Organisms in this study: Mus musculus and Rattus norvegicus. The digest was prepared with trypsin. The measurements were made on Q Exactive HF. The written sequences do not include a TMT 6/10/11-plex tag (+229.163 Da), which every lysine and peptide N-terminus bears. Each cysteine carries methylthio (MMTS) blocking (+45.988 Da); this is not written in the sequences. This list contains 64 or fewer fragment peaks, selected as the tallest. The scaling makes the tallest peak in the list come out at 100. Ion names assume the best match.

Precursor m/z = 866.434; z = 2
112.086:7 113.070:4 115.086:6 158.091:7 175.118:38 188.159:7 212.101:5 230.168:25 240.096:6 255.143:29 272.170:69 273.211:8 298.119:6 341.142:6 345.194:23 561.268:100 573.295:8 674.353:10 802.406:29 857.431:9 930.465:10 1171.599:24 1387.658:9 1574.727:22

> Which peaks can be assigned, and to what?
y1 at 175.118, y2 at 272.170, y5 at 573.295, y10 at 1171.599, y12 at 1387.658, b1 at 345.194, b3 at 561.268, b4 at 674.353, b5 at 802.406, b6 at 930.465, y1-NH3 at 158.091, y2-NH3 at 255.143, precursor-H2O^2 at 857.431, imm R-NH3 at 112.086, whole tag at 230.168

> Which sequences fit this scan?
* DTDLQQTQATEPR: almost certain